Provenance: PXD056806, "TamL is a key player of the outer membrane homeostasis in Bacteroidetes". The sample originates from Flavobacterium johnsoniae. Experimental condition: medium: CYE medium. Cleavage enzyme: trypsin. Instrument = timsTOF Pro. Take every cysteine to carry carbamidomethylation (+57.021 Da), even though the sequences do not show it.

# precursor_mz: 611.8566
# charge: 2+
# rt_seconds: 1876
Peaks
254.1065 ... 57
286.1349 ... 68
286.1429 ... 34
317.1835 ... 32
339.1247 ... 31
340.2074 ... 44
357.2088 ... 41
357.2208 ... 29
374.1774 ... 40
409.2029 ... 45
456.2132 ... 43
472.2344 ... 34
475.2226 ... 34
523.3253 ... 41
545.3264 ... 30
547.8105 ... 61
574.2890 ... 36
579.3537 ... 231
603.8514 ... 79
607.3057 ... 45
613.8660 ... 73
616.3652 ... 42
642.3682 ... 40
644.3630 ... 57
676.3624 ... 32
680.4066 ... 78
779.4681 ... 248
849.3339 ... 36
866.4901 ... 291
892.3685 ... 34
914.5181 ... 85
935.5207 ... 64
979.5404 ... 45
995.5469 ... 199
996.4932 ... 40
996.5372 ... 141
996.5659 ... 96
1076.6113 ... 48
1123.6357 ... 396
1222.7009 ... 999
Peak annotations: 357.21 = b3; 579.35 = y5; 616.37 = a6; 644.36 = b6; 680.41 = y6; 779.47 = y7; 866.49 = y8; 995.55 = y9; 1076.61 = b10; 1123.64 = y10; 1222.70 = parent
Putative IDs:
#1 VKESVTGVYLK: firm, 99%
Modified residues: none | Error: +1.4 ppm | Measured neutral mass: 1221.699 Da | Order taken from the database: G7-L10